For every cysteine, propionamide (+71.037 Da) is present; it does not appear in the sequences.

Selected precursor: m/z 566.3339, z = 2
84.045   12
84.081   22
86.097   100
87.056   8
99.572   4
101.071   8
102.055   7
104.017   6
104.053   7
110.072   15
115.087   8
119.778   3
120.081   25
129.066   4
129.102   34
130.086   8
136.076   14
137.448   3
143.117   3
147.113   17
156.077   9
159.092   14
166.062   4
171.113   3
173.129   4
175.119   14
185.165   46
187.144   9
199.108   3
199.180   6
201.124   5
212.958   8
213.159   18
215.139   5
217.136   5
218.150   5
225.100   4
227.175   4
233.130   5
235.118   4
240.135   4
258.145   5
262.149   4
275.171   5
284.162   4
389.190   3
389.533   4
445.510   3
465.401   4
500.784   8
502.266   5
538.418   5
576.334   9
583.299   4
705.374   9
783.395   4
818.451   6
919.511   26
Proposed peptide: LVTLETSIQK, 99%
Formula: C50H90N12O17
Calculated mass: 1130.6547 Da
Matched intensity: 61%
Bonds covered: 6 of 9
Order not fixed by the main ion series: L1-V2, T6-I8
Peak identities: 147.11 is y1 | 275.17 is y2 | 576.33 is y5 | 705.37 is y6 | 818.45 is y7 | 919.51 is y8 | 213.16 is b2 | 129.10 is y1-18 | 130.09 is y1-17 | 258.15 is y2-17 | 500.78 is y9-18(2+) | 185.17 is a2 | 173.13 is internal-VT-28 | 187.14 is internal-TL-28 | 201.12 is internal-VT | 215.14 is internal-TL | 84.05 is imm(E-18) | 84.08 is imm(K-17) | 86.10 is imm(L/I) | 101.07 is imm(Q) | 102.06 is imm(E)

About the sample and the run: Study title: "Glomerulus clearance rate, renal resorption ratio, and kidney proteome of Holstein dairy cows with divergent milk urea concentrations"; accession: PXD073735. Taxon: Bos taurus. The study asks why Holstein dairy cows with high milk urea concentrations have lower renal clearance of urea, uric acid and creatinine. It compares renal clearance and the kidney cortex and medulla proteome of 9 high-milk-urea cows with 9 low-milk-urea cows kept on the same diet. The proteins had been digested by trypsin. Acquired on Q Exactive HF.